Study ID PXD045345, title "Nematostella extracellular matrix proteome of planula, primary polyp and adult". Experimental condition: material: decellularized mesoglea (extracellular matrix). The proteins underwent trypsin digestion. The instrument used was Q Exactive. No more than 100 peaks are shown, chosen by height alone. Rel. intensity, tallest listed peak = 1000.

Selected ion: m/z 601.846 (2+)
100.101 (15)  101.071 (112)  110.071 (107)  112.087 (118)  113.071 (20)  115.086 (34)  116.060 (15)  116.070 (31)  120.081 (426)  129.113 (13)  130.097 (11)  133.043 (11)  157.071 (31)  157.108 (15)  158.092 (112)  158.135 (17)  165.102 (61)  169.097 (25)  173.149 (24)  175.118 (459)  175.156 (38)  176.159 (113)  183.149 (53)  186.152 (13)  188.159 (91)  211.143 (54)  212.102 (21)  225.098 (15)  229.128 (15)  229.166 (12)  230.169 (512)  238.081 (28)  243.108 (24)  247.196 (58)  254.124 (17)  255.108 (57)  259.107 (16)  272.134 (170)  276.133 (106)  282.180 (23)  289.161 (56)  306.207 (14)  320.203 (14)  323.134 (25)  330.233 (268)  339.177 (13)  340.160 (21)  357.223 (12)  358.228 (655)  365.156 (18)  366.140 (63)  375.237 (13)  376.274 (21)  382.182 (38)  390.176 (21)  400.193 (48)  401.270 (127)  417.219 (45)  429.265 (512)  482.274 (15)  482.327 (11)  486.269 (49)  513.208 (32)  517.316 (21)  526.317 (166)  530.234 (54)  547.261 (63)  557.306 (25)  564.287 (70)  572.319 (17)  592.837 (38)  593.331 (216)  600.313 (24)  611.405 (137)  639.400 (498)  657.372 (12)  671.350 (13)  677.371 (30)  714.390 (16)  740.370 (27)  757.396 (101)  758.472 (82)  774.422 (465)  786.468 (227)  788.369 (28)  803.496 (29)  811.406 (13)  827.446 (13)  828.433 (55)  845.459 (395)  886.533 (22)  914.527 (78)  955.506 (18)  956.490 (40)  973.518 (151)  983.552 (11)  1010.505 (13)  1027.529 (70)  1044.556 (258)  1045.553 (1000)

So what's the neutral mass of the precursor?
From (m/z − 1.00728) × 2 we get 1201.677 Da.

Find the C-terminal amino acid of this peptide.
That is arginine (R).

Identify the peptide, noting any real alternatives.
  [+229.1629]-QAPIFQNR - 0.99

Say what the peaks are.
358.228 (b1); 429.265 (b2); 230.169 (cleaved tag); 639.400 (b4); 774.422 (y6); 175.118 (y1); 120.081 (immonium F); 845.459 (y7); 330.233 (a1); 786.468 (b5); 593.331 (precursor-NH3 2+); 272.134 (y2-NH3); 526.317 (b3); 611.405 (a4); 401.270 (a2); 112.087 (immonium R-NH3); 158.092 (y1-NH3); 101.071 (immonium Q); 276.133 (int(FQ)); 757.396 (y6-NH3); 758.472 (a5); 914.527 (b6); 564.287 (y4); 547.261 (y4-NH3); 289.161 (y2); 828.433 (y7-NH3); 211.143 (int(PI)); 183.149 (int(PI-CO)); 486.269 (int(PIFQ)); 400.193 (y3-NH3); 417.219 (y3); 592.837 (precursor-H2O 2+); 677.371 (y5); 169.097 (int(AP)); 243.108 (int(QN)); 600.313 (int(PIFQN)); 282.180 (int(API)); 886.533 (a6); 390.176 (int(FQN)); 157.108 (y1-H2O); 129.113 (immonium R)

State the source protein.
Small ribosomal subunit protein uS17 (NEMVEDRAFT_v1g239074, A7RL80), residues 12 to 19.

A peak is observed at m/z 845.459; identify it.
Identity of m/z 845.459: y7 - the last 7 residues (APIFQNR), charge 1+.